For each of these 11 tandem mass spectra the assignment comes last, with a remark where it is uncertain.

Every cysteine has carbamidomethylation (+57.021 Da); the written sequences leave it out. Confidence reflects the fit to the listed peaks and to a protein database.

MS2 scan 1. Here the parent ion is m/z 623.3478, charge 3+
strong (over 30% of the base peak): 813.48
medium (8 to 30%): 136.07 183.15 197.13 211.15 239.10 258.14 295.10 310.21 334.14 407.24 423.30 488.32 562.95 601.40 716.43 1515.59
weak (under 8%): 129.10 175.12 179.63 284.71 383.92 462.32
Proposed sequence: AQNPVIFADVPDLSIIR
Est. probability: 90%
Precursor mass error: +0.7 ppm; Explained intensity: 60%; Organism: Flavobacterium johnsoniae; Residues the ladder does not order: A1-V10, S14-I16
Fragment ions: 175.12 is y1 | 197.13 is int PV | 334.14 is int FAD | 407.24 is y7++ | 488.32 is y4 | 601.40 is y5 | 716.43 is y6 | 813.48 is y7

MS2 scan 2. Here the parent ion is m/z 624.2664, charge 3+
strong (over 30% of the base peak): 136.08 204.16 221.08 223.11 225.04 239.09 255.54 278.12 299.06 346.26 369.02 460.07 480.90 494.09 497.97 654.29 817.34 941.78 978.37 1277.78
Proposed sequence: SYSTQGQNSTYDYSNR
Est. probability: 60%
Fragment ions: 136.08 is Y immonium | 223.11 is a2 | 654.29 is y5 | 817.34 is y6

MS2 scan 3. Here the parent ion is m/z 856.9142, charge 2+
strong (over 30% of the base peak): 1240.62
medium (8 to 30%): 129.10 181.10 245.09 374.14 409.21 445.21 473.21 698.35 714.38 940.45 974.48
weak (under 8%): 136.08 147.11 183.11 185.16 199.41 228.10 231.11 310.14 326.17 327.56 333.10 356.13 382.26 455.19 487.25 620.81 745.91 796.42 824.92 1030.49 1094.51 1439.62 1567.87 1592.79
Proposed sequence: M[Oxidation]PEVPLNSDFGYSIK
Est. probability: 90%
Precursor mass error: +0.7 ppm; Explained intensity: 74%; Organism: Flavobacterium johnsoniae; Residues the ladder does not order: M1-P2, P5-L6, N7-D9, F10-I14
Fragment ions: 129.10 is y1-H2O | 136.08 is Y immonium | 147.11 is y1 | 181.10 is b2-CH4SO | 245.09 is b2 | 310.14 is b3-CH4SO | 326.17 is int PEV | 356.13 is b3-H2O | 374.14 is b3 | 409.21 is b4-CH4SO | 445.21 is a4 | 455.19 is b4-H2O | 473.21 is b4 | 620.81 is y11++ | 714.38 is y6 | 824.92 is p-CH4SO++ | 1030.49 is y9 | 1240.62 is y11

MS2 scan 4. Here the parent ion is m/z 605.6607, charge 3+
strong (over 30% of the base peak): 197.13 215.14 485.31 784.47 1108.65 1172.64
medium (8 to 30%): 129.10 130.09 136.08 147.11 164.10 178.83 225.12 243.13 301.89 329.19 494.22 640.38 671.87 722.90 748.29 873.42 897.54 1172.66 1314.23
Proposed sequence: ELETGIAGM[Oxidation]LGNKPQIK
Est. probability: 90%
Precursor mass error: -0.3 ppm; Explained intensity: 66%; Organism: Flavobacterium johnsoniae; Residues the ladder does not order: E1-L2, E3-T4, G5-I6, A7-M9, G11-K13, P14-I16
Fragment ions: 129.10 is y1-H2O | 130.09 is y1-NH3 | 147.11 is y1 | 215.14 is a2 | 225.12 is b2-H2O | 243.13 is b2 | 485.31 is y4 | 671.87 is y13++ | 784.47 is y7 | 897.54 is y8 | 1108.65 is y11-CH4SO | 1172.64 is y11

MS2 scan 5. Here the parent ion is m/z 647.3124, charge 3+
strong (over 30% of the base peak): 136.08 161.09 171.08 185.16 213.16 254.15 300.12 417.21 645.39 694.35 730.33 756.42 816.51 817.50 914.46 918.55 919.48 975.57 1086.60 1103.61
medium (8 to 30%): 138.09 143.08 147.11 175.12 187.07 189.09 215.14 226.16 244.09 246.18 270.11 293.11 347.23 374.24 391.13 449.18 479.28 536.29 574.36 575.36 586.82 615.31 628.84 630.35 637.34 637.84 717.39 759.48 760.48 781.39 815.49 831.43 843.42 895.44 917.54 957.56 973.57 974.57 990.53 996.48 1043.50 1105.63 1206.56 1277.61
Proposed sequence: VLLTGNCGETNSGTM[Oxidation]TLR
Est. probability: 90%
Precursor mass error: +0.8 ppm; Explained intensity: 19%; Organism: Flavobacterium johnsoniae; Residues the ladder does not order: V1-L2, L3-E9, M15-L17
Fragment ions: 175.12 is y1 | 185.16 is a2 | 213.16 is b2 | 536.29 is y4 | 630.35 is y6-CH4SO | 637.34 is y5 | 694.35 is y6 | 717.39 is y7-CH4SO | 781.39 is y7 | 831.43 is y8-CH4SO | 895.44 is y8 | 996.48 is y9

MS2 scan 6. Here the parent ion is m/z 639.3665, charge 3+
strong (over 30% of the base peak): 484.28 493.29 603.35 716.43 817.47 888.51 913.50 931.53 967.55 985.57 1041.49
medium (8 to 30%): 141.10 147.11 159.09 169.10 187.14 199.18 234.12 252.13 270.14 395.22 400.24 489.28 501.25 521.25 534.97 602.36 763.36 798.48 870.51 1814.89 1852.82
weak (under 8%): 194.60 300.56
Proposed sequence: NFKVILSEPATITNAAVK
Est. probability: 90%
Precursor mass error: -0.1 ppm; Explained intensity: 65%; Organism: Flavobacterium johnsoniae; Residues the ladder does not order: N1-V4, L6-E8, T13-V17
Fragment ions: 141.10 is int PA-CO | 147.11 is y1 | 169.10 is int PA | 234.12 is a2 | 252.13 is int PAT-H2O | 270.14 is int PAT | 400.24 is y8-H2O++ | 484.28 is y10-H2O++ | 489.28 is b4 | 493.29 is y10++ | 602.36 is b5 | 603.35 is y6 | 716.43 is y7 | 817.47 is y8 | 870.51 is y9-H2O | 888.51 is y9 | 931.53 is b8 | 967.55 is y10-H2O | 985.57 is y10

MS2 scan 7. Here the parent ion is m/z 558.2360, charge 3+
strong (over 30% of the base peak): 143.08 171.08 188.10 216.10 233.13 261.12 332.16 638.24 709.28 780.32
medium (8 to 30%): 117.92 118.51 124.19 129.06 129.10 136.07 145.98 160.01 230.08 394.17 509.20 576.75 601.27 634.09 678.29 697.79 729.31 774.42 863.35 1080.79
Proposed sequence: NTPYAAQM[Oxidation]AAEDCSK
Est. probability: 90%
Precursor mass error: -0.4 ppm; Explained intensity: 71%; Organism: Flavobacterium johnsoniae; Residues the ladder does not order: N1-T2, P3-M8, C13-K15
Fragment ions: 129.10 is y1-H2O | 136.07 is Y immonium | 143.08 is int AA | 188.10 is a2 | 216.10 is b2 | 233.13 is int PY-CO | 261.12 is int PY | 332.16 is int PYA | 394.17 is y3 | 509.20 is y4 | 638.24 is y5 | 678.29 is int PYAAQM[Oxidation] | 709.28 is y6 | 780.32 is y7 | 863.35 is y8-CH4SO

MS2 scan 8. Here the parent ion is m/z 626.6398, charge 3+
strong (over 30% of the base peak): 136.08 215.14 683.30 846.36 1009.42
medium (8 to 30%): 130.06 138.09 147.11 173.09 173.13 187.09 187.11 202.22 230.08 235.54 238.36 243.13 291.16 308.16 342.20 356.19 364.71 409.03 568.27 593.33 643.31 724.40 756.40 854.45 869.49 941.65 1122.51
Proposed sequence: VDKNWLLYYDNYGSK
Est. probability: 99%
Precursor mass error: -1.1 ppm; Explained intensity: 62%; Organism: Flavobacterium johnsoniae; Residues the ladder does not order: V1-W5, N11-Y12, G13-S14
Fragment ions: 136.08 is Y immonium | 147.11 is y1 | 187.11 is a2 | 230.08 is int DN | 291.16 is y3 | 568.27 is y5 | 643.31 is b5 | 683.30 is y6 | 756.40 is b6 | 846.36 is y7 | 869.49 is b7 | 1009.42 is y8 | 1122.51 is y9

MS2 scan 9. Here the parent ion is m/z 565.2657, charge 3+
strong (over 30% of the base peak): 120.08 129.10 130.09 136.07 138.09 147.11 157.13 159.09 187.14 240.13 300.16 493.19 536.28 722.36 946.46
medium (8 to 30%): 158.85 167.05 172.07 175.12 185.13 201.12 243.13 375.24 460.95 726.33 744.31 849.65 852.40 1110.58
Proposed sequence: NGLQDSEVEWNFQK
Est. probability: 90%
Precursor mass error: +0.5 ppm; Explained intensity: 46%; Residues the ladder does not order: N1-G2, L3-E7, V8-E9, N11-F12
Fragment ions: 120.08 is F immonium | 129.10 is y1-H2O | 130.09 is y1-NH3 | 138.09 is y2++ | 147.11 is y1 | 159.09 is W immonium | 172.07 is b2 | 536.28 is y4 | 722.36 is y5 | 744.31 is b7

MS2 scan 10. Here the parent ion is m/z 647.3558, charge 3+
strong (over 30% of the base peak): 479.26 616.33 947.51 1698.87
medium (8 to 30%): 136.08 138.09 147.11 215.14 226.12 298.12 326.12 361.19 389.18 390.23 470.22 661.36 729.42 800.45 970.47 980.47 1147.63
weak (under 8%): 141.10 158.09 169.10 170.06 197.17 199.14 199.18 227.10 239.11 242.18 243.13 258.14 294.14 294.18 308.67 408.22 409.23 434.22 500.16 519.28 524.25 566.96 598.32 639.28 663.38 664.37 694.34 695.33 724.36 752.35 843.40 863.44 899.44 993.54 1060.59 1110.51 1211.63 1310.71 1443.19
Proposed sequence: KIPAGYYSLFAIPEKDK
Est. probability: 99%
Precursor mass error: +0.0 ppm; Explained intensity: 59%; Organism: Flavobacterium johnsoniae; Residues the ladder does not order: K1-I2, P3-Y6, K15-D16
Fragment ions: 136.08 is Y immonium | 141.10 is int PA-CO | 147.11 is y1 | 169.10 is int PA | 226.12 is int PAG | 227.10 is int PE | 242.18 is b2 | 258.14 is int EK | 308.67 is y5++ | 389.18 is int PAGY | 390.23 is y3 | 470.22 is int PEKD | 519.28 is y4 | 566.96 is y15+++ | 598.32 is y5-H2O | 616.33 is y5 | 639.28 is int PAGYYS | 729.42 is y6 | 800.45 is y7 | 863.44 is b8-NH3 | 947.51 is y8 | 993.54 is b9 | 1060.59 is y9 | 1147.63 is y10 | 1211.63 is b11 | 1310.71 is y11 | 1698.87 is y15

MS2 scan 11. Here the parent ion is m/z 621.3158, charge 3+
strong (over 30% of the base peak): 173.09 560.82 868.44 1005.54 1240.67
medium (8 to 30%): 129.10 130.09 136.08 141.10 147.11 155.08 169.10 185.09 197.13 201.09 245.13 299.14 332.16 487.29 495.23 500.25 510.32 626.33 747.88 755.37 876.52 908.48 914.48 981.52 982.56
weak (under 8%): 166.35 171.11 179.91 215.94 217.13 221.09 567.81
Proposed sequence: AEPAYYSVLLEDHNIK
Est. probability: 90%
Precursor mass error: -0.1 ppm; Explained intensity: 33%; Residues the ladder does not order: A1-E2, P3-V8, D12-I15
Fragment ions: 129.10 is y1-H2O | 130.09 is y1-NH3 | 136.08 is Y immonium | 147.11 is y1 | 173.09 is a2 | 201.09 is b2 | 332.16 is int PAY | 626.33 is y5 | 755.37 is y6 | 868.44 is y7 | 981.52 is y8

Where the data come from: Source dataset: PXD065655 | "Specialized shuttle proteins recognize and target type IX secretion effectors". Sample origin: Flavobacterium johnsoniae. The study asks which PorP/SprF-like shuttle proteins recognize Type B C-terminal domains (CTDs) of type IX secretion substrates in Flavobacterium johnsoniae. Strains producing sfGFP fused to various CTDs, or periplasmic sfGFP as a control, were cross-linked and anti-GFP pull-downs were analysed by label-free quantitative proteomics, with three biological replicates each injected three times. The peptides come from proteins digested with trypsin. Spectra were acquired on Q Exactive Plus. The peak lists were processed by MaxQuant, which moves fragments of known charge to their 1+ m/z.